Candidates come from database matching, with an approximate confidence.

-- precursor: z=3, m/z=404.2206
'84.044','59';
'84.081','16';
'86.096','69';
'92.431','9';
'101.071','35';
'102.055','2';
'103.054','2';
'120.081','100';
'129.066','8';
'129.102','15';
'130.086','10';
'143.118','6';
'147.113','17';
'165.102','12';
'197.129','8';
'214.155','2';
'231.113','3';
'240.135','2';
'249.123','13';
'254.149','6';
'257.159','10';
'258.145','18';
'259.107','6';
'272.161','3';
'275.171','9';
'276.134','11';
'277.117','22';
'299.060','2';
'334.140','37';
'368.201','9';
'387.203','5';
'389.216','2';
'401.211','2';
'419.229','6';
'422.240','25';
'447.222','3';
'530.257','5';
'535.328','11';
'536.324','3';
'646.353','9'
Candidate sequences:
- FEGLTQIFQK - secure
Precursor mass error: +0.5 ppm; Matched intensity: 88%; Cleavages seen: 7 of 9; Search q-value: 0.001; Neutral mass: 1209.640 Da
Ions assigned:
'84.044','59' immonium E-H2O;
'84.081','16' immonium K-NH3;
'86.096','69' immonium L/I;
'92.431','9' ?;
'101.071','35' immonium Q;
'102.055','2' immonium E;
'103.054','2' ?;
'120.081','100' immonium F;
'129.066','8' ?;
'129.102','15' y1-H2O;
'130.086','10' y1-NH3;
'143.118','6' ?;
'147.113','17' y1;
'165.102','12' ?;
'197.129','8' ?;
'214.155','2' ?;
'231.113','3' ?;
'240.135','2' ?;
'249.123','13' a2;
'254.149','6' int GLT-H2O;
'257.159','10' y2-H2O;
'258.145','18' y2-NH3;
'259.107','6' b2-H2O;
'272.161','3' int GLT;
'275.171','9' y2;
'276.134','11' int FQ;
'277.117','22' b2;
'299.060','2' ?;
'334.140','37' b3;
'368.201','9' ?;
'387.203','5' ?;
'389.216','2' int QIF;
'401.211','2' ?;
'419.229','6' a4;
'422.240','25' y3;
'447.222','3' b4;
'530.257','5' b5-H2O;
'535.328','11' y4;
'536.324','3' y4 M+1;
'646.353','9' y5-NH3

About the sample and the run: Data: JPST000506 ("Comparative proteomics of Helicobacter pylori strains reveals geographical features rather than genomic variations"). Sample details: organism: Helicobacter pylori. The enzyme used for digestion was trypsin.